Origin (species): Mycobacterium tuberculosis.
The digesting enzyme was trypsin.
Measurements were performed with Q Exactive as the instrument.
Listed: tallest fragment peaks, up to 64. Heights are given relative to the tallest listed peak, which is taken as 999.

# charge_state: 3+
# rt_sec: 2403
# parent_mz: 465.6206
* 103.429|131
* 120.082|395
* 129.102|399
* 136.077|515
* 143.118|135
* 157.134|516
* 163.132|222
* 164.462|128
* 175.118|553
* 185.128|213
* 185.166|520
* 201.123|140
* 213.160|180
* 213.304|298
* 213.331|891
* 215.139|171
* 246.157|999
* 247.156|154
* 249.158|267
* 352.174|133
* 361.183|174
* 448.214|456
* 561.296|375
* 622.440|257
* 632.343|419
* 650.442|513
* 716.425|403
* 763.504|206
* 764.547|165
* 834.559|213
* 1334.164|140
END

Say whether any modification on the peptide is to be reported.
No, none to report.

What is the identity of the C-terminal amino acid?
Arginine, written R.

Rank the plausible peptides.
ALLRPVIAISDAR
Reliability: high
Other contenders: none in contention

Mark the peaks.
{"a2": 157.134, "y1": 175.118, "b2": 185.128, "VI-28 internal": 185.166, "IS internal": 201.123, "VI internal": 213.160, "y2": 246.157, "y3": 361.183, "y4": 448.214, "y5": 561.296, "a6": 622.440, "y6": 632.343, "b6": 650.442, "b7": 763.504, "b8": 834.559}

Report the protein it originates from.
Oxidoreductase (CAB90_00905, A0A2I7W4M2), residues 69 to 81; number of other genes with the same peptide: 2.

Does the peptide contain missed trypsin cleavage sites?
No.

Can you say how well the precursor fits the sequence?
The mass error is -0.4 ppm, as the calculated m/z is 465.6208.

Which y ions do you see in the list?
y1, y2, y3, y4, y5 and y6.